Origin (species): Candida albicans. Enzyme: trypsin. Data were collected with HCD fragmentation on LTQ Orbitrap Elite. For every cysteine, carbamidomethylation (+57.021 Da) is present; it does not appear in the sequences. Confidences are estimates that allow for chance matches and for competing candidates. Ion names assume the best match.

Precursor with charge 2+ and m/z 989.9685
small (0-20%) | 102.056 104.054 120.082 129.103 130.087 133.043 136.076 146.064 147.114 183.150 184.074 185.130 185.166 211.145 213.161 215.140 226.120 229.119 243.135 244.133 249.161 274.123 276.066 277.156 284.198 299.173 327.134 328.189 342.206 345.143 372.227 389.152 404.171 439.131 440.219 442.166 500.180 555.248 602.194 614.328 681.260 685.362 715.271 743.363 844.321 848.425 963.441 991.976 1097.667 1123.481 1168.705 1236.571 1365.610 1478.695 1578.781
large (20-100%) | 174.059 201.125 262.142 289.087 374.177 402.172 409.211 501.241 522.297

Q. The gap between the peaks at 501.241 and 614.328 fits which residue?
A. The difference is 113.087, which corresponds to leucine or isoleucine (L/I), residue mass 113.084.

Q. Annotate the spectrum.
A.
y1	147.11
y2	262.14
y3	409.21
y4	522.30
y5	685.36
y6	848.43
y8	1123.48
y9	1236.57
y10	1365.61
y11	1478.70
b1	174.06
b2	289.09
b3	402.17
b4	501.24
b5	614.33
b6	743.36
y1-H2O	129.10
y1-NH3	130.09
y2-H2O	244.13
a1	146.06
a3	374.18
int IV-CO	185.17
int DI-CO	201.13
int IV	213.16
int LE-CO	215.14
int DI	229.12
int LE	243.14
int YL-CO	249.16
int IC	274.12
int CD	276.07
int YL	277.16
int YY	327.13
int DIV	328.19
int VLE	342.21
int ICD	389.15
int CDY	439.13
int YYL	440.22
int DYY	442.17
int DYYL	555.25
int CDYY	602.19
imm E	102.06
imm M	104.05
imm F	120.08
imm C(cam)	133.04
imm Y	136.08

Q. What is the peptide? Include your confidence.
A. (+42.01)-MDIVLEICDYYLFDK - 99%

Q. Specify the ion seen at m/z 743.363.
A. The m/z 743.363 peak is b6, meaning the first 6 residues (MDIVLE), charge 1+.

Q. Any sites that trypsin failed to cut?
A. No, none.